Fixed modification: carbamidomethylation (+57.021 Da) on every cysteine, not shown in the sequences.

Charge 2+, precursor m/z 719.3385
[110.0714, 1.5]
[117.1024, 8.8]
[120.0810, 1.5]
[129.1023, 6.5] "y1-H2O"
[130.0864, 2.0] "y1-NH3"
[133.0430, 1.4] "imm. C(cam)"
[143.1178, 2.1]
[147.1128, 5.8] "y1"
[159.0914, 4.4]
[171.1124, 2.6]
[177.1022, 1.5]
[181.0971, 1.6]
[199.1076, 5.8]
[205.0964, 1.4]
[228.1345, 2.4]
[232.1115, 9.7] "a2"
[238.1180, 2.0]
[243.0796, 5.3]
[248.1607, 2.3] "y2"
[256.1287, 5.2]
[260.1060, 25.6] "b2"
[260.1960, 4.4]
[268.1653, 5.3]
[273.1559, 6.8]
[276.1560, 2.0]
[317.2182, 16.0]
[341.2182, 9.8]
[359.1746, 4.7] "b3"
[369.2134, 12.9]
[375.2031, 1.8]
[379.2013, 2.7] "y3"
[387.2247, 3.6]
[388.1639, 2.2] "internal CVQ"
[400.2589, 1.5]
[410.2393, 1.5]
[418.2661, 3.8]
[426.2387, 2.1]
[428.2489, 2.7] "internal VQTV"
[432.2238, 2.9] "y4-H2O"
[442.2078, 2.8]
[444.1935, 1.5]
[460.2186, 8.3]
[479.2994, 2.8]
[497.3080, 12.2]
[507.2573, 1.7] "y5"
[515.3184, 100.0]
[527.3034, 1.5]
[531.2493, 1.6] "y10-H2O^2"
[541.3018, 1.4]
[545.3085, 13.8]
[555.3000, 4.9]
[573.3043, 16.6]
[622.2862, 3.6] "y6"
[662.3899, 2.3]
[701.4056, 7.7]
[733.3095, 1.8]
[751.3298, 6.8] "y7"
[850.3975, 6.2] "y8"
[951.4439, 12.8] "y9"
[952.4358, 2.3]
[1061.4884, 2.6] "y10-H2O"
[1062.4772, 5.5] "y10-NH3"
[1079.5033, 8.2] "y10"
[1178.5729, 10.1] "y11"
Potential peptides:
1. VCVQTVES[Formyl]GAMTK	strong, 90%
Calculated mass: 1436.6640 Da | Mass error: -1.0 ppm | Bond coverage: 10 of 12 | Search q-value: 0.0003 | Source protein: Isocitrate dehydrogenase [NADP], mitochondrial (Idh2, P54071) | Neutral mass: 1436.662 Da | Residues whose order the peaks leave open: V1-C2, G9-A10

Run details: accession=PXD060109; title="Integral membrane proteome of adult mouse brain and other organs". Species sampled: Mus musculus. Conditions of this sample: genotype: wild type; material: heart; extract: integral membrane fraction (carbonate-extracted); time: adult. Digestion of the proteins employed trypsin.